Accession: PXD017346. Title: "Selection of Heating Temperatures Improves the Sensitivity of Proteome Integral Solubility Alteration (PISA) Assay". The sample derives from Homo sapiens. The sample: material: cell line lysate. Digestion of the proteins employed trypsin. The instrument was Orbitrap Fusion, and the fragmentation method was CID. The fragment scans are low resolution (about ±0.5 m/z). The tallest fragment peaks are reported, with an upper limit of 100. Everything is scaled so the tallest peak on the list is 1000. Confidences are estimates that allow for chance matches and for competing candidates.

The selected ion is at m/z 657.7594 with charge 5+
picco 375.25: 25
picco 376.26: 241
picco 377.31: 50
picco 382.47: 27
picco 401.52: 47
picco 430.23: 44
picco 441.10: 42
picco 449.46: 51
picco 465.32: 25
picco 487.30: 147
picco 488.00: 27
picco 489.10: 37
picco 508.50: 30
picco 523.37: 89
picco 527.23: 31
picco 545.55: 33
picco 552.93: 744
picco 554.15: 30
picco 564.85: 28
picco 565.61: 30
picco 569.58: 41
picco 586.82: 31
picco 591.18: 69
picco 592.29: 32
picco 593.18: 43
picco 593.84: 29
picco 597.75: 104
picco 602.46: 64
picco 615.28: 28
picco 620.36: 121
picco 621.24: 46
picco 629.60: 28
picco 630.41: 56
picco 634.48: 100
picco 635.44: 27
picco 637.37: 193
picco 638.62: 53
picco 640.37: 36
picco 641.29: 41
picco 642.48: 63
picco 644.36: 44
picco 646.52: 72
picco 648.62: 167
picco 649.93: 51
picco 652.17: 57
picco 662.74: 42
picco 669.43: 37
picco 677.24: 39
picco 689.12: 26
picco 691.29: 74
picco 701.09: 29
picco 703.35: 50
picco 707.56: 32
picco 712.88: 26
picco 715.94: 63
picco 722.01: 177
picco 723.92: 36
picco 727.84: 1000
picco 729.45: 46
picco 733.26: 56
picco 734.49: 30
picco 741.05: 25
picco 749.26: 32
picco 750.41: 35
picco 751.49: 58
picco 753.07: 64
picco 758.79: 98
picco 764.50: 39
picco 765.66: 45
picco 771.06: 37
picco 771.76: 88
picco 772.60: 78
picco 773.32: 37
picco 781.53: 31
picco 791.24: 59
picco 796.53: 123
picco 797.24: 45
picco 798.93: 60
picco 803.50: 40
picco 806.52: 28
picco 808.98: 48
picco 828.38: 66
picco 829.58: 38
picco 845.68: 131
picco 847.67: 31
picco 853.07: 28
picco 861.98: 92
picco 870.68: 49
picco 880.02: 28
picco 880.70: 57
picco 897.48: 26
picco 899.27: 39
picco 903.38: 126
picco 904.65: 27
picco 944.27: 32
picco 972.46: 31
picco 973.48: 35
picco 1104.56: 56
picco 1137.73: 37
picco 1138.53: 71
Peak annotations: 376.26 is y1 | 523.37 is y2 | 637.37 is y3 | 750.41 is y4 | 897.48 is y5 | 727.84 is y17^3 | 973.48 is b8 | 487.30 is b8^2 | 1104.56 is b9 | 552.93 is b9^2 | 758.79 is b13-H2O^2 | 620.36 is y3-NH3 or a4 | 377.31 is y1 M+1
Likeliest peptide: [+229.1629]-TFIGPGGNMPGYLRPETAQGIFLNFK[+229.1629] picked at isotope +1, probability 0.90
Monoisotopic mass: 3282.7629 Da
Share of listed intensity explained: 39%
Protein: Glycine--tRNA ligase (GARS1, P41250)
Location: 284-309
Species: Homo sapiens
Measured neutral mass: 3283.761 Da (M+1 peak)
Residues the ladder does not order: T1-N8, P10-I21